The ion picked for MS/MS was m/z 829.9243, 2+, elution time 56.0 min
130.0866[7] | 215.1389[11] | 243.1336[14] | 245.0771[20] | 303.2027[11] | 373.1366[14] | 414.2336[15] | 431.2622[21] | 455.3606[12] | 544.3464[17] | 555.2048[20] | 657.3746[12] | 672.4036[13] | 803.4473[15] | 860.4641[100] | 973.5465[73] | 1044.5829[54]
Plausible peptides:
1. IEDEQALGMQLQK(fo)K (0.90)
PTMs: formylation on K13 | Formula: C70H119N19O25S | Precursor mass error: -0.3 ppm | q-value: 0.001
Matched peaks: {"303.20": "y2", "431.26": "y3", "544.35": "y4", "672.40": "y5", "803.45": "y6", "860.46": "y7", "973.55": "y8", "1044.58": "y9", "243.13": "b2", "130.09": "y1-NH3", "414.23": "y3-NH3", "215.14": "a2", "245.08": "internal ED", "373.14": "internal DEQ"}

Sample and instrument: Species: Mus musculus. Conditions of this sample: material: soleus muscle fiber sarcoplasm, laser-microdissected; extract: tryptic digest. Digestion was done with trypsin. Instrument: Q Exactive.